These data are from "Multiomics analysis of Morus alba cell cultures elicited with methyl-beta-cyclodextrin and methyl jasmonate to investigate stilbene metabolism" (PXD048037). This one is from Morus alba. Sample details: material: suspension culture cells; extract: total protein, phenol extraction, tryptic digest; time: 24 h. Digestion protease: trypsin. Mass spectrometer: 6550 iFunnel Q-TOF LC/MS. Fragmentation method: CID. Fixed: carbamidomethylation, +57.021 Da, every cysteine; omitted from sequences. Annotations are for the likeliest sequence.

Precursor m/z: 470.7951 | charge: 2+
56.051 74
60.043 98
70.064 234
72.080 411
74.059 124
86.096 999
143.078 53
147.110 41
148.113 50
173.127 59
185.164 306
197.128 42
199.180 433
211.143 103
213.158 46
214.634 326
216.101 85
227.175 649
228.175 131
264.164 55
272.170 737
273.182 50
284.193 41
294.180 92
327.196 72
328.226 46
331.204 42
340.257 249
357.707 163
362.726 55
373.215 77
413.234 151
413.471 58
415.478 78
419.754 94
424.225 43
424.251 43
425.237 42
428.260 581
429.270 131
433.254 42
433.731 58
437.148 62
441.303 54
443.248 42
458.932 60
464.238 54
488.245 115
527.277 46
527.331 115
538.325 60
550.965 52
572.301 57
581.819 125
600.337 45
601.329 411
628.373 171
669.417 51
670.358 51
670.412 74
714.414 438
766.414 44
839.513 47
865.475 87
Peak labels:
70.064,imm(P)
74.059,imm(T)
86.096,imm(L/I)
199.180,a2
227.175,b2
272.170,y2
340.257,b3
357.707,y6 2+
441.303,int LILT
443.248,int ILTD
488.245,y4
601.329,y5
669.417,b6
714.414,y6
Hits:
- LLILTDPR, probability 0.95
PTMs: none; Theoretical neutral mass: 939.5753 Da; Error: +0.4 ppm; Bonds covered: 4 of 7
Another precursor seems to contribute: VLNTGSPITVPVGR, 3+, precursor 470.61. Ions: b2 213.158, y4 428.260, y5 527.331, b6 572.301, y6 628.373